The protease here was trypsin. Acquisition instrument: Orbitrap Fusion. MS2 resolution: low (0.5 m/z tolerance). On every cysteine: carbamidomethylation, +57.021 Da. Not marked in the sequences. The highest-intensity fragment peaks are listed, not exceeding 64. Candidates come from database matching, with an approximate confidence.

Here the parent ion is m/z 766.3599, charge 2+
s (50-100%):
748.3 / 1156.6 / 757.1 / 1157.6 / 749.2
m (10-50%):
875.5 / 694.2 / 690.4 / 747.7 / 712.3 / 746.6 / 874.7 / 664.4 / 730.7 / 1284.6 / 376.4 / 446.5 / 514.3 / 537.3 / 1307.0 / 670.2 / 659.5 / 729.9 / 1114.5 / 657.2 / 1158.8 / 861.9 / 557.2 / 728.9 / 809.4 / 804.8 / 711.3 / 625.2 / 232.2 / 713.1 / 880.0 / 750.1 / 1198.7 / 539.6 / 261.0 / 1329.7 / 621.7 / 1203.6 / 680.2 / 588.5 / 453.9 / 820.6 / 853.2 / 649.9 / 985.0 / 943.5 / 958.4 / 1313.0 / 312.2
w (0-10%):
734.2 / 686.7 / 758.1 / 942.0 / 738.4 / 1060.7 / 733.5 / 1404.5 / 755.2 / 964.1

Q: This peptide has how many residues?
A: 13 residues.

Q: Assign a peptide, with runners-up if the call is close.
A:
1) CSQPALYSSEVYK, probable

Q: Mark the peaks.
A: 625.2 y_5, 712.3 y_6, 875.5 y_7, 1156.6 y_10, 1284.6 y_11, 657.2 b_6, 757.1 precursor-H2O 2+, 713.1 y_6 13C, 1157.6 y_10 13C

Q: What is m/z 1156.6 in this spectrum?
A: m/z 1156.6 is y_10: the last 10 residues (PALYSSEVYK), charge 1+.

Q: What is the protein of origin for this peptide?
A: Uncharacterized protein (KP509_21G006700, A0A8T2S7G4), residues 125 to 137 (shared; other genes: 10).